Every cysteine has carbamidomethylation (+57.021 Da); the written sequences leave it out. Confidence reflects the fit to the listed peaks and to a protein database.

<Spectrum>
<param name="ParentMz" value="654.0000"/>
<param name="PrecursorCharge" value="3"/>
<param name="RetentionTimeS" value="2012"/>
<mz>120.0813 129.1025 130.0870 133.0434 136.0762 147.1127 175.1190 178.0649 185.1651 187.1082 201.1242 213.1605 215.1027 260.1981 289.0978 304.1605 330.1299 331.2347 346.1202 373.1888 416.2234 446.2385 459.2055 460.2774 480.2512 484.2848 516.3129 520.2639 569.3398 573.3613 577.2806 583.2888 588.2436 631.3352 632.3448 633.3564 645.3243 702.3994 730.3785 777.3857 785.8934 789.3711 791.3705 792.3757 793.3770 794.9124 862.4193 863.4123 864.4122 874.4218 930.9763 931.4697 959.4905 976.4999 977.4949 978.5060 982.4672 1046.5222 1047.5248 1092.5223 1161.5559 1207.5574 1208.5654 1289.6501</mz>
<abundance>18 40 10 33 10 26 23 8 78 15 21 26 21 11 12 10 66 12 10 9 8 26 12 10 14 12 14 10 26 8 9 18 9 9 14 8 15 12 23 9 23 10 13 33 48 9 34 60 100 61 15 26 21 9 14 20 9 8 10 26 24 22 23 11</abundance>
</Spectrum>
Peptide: VLCQGLKDSPCQ(+0.98)LEALK (99%)
Mods: deamidation on Q12
Elemental formula: C83H142N22O28S2
Calculated mass: 1958.9805 Da
Backbone bonds with an ion: 14 of 16
Precursor neutral mass: 1958.978 Da
Stretches of unproven order: G5-L6, P10-C11
Matched peaks: y1-H2O at 129.1025, y1-NH3 at 130.0870, immonium C(cam) at 133.0434, y1 at 147.1127, a2 at 185.1651, b2 at 213.1605, y2 at 260.1981, y3 at 331.2347, int CQG at 346.1202, b3 at 373.1888, int LCQG at 459.2055, y4 at 460.2774, y8 2+ at 480.2512, y5 at 573.3613, y15 3+ at 583.2888, y11 2+ at 645.3243, y6 at 702.3994, y13 2+ at 730.3785, y14-NH3 2+ at 785.8934, y15 2+ at 874.4218, y16 2+ at 930.9763, y16 2+ 13C at 931.4697, y8 at 959.4905, y9 at 1046.5222, y9 13C at 1047.5248, y10 at 1161.5559, y11 at 1289.6501

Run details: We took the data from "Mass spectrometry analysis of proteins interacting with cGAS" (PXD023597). The sample originates from Homo sapiens. Sample conditions: strain: HEK293A; material: cell lysate immunoprecipitate; extract: S-protein agarose pull-down, SDS-PAGE gel slices, trypsin digest. Proteolysis: trypsin. Acquisition details: instrument LTQ Orbitrap Elite, fragmentation HCD.